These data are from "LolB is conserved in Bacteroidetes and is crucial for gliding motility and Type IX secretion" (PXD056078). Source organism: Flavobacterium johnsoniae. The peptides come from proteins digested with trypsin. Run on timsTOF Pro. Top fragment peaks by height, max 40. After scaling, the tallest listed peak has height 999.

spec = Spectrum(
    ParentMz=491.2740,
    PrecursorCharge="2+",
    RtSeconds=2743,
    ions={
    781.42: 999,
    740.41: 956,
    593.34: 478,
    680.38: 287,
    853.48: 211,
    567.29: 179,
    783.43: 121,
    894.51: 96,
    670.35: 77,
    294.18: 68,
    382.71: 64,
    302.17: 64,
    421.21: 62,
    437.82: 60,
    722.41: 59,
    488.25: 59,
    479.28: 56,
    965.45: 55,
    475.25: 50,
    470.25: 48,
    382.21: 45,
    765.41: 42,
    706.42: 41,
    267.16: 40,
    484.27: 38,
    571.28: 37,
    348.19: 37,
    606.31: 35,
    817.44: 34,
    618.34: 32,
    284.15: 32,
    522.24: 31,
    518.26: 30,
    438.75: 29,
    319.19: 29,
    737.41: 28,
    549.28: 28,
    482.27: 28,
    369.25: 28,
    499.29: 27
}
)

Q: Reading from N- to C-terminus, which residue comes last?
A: That is lysine (K).

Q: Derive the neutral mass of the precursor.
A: Neutral mass: 980.533 Da; formula: (m/z − 1.00728) × 2.

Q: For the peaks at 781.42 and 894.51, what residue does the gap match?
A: A difference of 113.09 is observed; it matches leucine or isoleucine (L/I), residue mass 113.08.

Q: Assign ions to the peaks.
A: 294.18 y(2)+; 567.29 y(4)+; 284.15 y(4)++; 680.38 y(5)+; 781.42 y(6)+; 894.51 y(7)+; 302.17 b(3)+; 549.28 y(4)-H2O+; 382.21 y(6)-H2O++; 382.71 y(6)-NH3++; 438.75 y(7)-H2O++; 484.27 b(5)-H2O+; 670.35 b(6)-H2O+; 817.44 b(7)-H2O+; 482.27 parent-H2O++; 488.25 int(TLSW)

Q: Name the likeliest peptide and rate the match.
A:
#1 SLTLSWFK	0.99

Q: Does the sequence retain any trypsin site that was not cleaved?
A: Missed sites: 0.

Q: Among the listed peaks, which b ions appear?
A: b3.

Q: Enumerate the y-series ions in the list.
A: y2, y4, y5, y6 and y7.